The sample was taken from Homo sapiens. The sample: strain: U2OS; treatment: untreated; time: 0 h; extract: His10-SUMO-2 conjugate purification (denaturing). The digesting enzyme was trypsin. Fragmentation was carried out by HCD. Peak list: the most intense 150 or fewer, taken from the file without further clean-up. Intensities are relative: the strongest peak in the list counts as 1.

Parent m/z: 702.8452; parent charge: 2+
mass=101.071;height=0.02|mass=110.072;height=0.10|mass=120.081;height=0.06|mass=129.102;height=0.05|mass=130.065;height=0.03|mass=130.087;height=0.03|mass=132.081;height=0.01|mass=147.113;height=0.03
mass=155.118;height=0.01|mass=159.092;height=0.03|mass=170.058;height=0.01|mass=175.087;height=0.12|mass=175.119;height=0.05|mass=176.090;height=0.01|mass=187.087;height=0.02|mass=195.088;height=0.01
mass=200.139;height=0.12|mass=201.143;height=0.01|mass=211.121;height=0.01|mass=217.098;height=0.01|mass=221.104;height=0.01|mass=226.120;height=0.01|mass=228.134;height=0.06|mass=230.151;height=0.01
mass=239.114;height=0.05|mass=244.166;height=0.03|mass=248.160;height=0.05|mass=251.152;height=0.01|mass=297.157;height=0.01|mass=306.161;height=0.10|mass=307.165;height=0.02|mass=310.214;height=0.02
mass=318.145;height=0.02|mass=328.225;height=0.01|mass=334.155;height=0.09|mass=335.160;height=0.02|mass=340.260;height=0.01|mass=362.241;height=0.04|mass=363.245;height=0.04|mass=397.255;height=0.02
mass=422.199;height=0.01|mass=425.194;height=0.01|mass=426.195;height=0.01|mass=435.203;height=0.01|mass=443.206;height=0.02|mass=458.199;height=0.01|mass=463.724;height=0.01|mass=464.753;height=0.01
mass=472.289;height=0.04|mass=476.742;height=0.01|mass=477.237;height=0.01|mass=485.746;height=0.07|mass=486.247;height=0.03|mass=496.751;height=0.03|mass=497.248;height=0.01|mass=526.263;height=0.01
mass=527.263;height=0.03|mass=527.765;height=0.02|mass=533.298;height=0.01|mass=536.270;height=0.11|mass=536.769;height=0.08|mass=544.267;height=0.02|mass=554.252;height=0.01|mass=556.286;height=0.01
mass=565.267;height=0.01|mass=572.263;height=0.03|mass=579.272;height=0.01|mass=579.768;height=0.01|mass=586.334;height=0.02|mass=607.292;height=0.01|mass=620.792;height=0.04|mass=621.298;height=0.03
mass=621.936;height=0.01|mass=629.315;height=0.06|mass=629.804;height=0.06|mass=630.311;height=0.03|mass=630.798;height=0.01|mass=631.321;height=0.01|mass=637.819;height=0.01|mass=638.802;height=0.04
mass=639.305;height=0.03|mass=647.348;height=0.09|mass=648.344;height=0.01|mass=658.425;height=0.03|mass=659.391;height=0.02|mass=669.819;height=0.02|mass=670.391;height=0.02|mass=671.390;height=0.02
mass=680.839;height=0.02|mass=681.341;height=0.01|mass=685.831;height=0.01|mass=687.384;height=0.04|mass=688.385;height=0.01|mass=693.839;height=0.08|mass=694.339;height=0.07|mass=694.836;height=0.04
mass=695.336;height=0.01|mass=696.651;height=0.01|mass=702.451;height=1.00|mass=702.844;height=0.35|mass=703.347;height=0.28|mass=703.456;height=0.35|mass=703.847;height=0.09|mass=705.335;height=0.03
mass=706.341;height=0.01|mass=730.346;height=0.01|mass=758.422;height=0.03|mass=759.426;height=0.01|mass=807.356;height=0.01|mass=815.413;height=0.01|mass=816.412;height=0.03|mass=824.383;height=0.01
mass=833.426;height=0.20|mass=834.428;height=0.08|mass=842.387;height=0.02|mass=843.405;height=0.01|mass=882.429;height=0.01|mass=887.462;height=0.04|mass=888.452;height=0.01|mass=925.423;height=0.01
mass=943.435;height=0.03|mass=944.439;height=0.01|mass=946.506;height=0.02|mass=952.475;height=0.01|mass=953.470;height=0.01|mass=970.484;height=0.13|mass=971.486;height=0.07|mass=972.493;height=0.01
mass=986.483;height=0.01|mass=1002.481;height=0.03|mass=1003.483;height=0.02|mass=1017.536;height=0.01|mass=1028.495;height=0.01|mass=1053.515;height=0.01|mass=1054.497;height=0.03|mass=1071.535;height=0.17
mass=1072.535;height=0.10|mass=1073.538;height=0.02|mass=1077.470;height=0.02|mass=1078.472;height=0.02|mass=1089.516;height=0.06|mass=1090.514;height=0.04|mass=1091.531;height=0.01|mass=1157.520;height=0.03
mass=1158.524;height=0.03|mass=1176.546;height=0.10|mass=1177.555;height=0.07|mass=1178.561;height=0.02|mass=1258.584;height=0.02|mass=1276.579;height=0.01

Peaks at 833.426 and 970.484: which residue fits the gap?
Gap of 137.058 observed, consistent with residue mass 137.059 for histidine (H).

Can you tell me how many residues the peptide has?
10 residues long.

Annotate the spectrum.
y1 (147.11) | y2 (248.16) | y4 (533.30) | y5 (647.35) | y6 (833.43) | y7 (970.48) | y7++ (485.75) | y8 (1071.54) | y8++ (536.27) | y9++ (629.32) | b2 (334.16) | b3 (435.20) | b4 (572.26) | b7 (1028.50) | b8 (1157.52) | b8++ (579.27) | b9 (1258.58) | y1-H2O (129.10) | y1-NH3 (130.09) | y2-H2O (230.15) | y6-H2O (815.41) | y7-H2O (952.48) | y7-NH3 (953.47) | y7-H2O++ (476.74) | y7-NH3++ (477.24) | y8-H2O (1053.52) | y8-NH3 (1054.50) | y8-H2O++ (527.26) | b4-H2O (554.25) | b9-H2O++ (620.79) | a2 (306.16) | a4 (544.27) | parent-H2O++ (693.84) | parent++ (702.84) | internal TH-CO (211.12) | internal TH-H2O (221.10) | internal TH (239.11) | internal WTH (425.19) | imm. H (110.07) | imm. F (120.08) | imm. W (159.09) | a2 isotope (307.17) | b2 isotope (335.16) | y7++ isotope (486.25) | y8-H2O++ isotope (527.77) | y8++ isotope (536.77) | b8++ isotope (579.77) | b9-H2O++ isotope (621.30) | parent-H2O++ isotope (694.34) | parent-H2O++ 2nd isotope (694.84) | parent-H2O++ 3rd isotope (695.34) | parent++ isotope (703.35) | parent++ 2nd isotope (703.85) | y6 isotope (834.43) | y7 isotope (971.49) | y7 2nd isotope (972.49) | y8 isotope (1072.54) | y8 2nd isotope (1073.54) | b8 isotope (1158.52)

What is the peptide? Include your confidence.
FWTHWNRETK (very high, 99%)

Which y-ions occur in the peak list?
y1, y2, y4, y5, y6, y7, y8 and y9.

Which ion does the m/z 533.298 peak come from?
That's y4 at m/z 533.298, in other words the last 4 residues (RETK), charge 1+.